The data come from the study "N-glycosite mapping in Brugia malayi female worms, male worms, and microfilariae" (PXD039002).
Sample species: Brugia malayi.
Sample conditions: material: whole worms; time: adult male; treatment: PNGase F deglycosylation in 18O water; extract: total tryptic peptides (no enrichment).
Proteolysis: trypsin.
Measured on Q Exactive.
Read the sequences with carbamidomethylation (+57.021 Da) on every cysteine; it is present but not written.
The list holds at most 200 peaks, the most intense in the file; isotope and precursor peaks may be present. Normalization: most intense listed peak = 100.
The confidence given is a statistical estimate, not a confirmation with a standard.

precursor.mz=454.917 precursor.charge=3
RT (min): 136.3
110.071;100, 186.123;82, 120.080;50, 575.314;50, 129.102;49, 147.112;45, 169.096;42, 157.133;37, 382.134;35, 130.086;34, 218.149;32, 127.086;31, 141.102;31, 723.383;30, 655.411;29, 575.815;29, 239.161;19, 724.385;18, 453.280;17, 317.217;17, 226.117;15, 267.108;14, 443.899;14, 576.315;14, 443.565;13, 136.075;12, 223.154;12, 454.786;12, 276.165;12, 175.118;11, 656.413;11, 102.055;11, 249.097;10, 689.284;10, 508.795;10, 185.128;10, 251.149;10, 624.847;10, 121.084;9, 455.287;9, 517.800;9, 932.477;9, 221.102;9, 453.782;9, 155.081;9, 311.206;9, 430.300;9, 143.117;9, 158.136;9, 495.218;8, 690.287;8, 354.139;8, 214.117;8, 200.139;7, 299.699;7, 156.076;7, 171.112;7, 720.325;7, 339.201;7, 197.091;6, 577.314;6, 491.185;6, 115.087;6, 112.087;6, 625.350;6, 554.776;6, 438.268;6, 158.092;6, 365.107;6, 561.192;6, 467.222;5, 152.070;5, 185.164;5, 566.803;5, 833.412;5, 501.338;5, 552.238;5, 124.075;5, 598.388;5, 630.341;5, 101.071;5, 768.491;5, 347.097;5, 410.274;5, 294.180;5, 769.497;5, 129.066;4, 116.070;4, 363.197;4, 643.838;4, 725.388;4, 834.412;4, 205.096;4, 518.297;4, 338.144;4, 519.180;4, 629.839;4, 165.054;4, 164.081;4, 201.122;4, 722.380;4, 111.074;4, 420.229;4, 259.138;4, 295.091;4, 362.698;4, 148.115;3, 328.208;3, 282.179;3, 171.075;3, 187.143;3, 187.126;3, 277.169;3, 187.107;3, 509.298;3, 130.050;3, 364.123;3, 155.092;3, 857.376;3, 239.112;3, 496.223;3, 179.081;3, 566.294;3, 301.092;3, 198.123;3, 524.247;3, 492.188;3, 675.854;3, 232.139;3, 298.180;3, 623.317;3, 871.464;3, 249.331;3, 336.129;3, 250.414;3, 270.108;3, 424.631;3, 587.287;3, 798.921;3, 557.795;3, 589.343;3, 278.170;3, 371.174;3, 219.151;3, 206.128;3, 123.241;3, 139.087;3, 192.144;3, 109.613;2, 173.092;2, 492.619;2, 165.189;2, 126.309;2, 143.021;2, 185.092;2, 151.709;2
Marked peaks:
m/z 102.055: immonium E
m/z 110.071: immonium H
m/z 111.074: immonium H iso1
m/z 129.102: y1-H2O
m/z 130.086: y1-NH3
m/z 147.112: y1
m/z 148.115: y1 iso1
m/z 186.123: a2
m/z 187.126: a2 iso1
m/z 197.091: b2-NH3
m/z 200.139: y2-H2O
m/z 201.122: y2-NH3
m/z 214.117: b2
m/z 218.149: y2
m/z 219.151: y2 iso1
m/z 226.117: int(GPA)
m/z 282.179: int(PAL)
m/z 299.699: y6(2+)
m/z 317.217: y3
m/z 328.208: y7(2+)
m/z 339.201: int(IGPA)
m/z 364.123: int(N[+0.9840]EH-H2O)
m/z 382.134: int(N[+0.9840]EH)
m/z 430.300: y4
m/z 453.280: y9(2+)
m/z 453.782: y9(2+) iso1
m/z 467.222: b9(2+)
m/z 495.218: int(N[+0.9840]EHI)
m/z 496.223: int(N[+0.9840]EHI) iso1
m/z 501.338: y5
m/z 508.795: y10-H2O(2+)
m/z 509.298: y10-H2O(2+) iso1
m/z 517.800: y10(2+)
m/z 518.297: y10(2+) iso1
m/z 566.803: y11-NH3(2+)
m/z 575.314: y11(2+)
m/z 575.815: y11(2+) iso1
m/z 576.315: y11(2+) iso2
m/z 598.388: y6
m/z 624.847: y12(2+)
m/z 625.350: y12(2+) iso1
m/z 655.411: y7
m/z 656.413: y7 iso1
m/z 768.491: y8
m/z 769.497: y8 iso1
Putative IDs:
1) NVN[+0.9840]EHIGPALVAK (99%)
Modifications: deamidation on N3
Molecular formula: C60H99N17O19
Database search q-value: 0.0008
Precursor neutral mass: 1361.729 Da
Stretches of unproven order: none